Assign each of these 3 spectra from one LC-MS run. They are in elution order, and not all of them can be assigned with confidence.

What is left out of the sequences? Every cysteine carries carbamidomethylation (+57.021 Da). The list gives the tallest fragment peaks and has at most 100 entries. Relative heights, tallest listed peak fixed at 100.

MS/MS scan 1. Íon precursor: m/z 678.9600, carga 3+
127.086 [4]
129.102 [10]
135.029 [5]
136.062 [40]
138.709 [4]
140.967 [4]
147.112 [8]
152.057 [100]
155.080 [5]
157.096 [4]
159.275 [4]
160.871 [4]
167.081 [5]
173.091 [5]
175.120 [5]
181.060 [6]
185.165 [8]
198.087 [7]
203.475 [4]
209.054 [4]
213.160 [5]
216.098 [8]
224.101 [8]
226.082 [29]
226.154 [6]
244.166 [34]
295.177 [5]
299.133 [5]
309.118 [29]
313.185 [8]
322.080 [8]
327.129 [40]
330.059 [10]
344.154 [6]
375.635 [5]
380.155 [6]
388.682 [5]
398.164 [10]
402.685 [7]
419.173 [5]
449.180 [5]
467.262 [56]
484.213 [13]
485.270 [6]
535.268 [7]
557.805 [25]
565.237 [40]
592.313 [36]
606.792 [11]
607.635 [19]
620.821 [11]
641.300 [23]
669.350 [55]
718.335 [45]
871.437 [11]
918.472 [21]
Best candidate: none found
Observed mass: 2033.858 Da

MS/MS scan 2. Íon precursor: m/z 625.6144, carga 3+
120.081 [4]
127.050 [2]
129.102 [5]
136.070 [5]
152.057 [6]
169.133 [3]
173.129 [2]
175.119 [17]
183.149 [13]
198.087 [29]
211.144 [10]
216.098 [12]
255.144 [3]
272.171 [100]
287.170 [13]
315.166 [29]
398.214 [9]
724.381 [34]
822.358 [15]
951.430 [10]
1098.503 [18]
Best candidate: unidentified
Observed mass: 1873.821 Da

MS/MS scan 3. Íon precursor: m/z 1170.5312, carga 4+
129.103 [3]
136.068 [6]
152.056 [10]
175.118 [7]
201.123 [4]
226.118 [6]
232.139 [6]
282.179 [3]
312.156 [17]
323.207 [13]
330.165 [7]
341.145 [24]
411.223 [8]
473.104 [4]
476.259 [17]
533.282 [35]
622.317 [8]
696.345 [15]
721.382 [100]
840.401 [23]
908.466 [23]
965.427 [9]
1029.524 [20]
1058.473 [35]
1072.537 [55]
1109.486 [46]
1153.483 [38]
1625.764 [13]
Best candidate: unknown
Observed mass: 4678.096 Da

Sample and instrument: Sampled organism(s): Homo sapiens. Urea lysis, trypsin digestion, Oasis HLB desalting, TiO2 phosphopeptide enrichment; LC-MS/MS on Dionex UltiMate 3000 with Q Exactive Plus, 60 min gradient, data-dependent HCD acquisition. Conditions of this sample: material: cancer cell line. The digesting enzyme was trypsin. The instrument was Q Exactive Plus.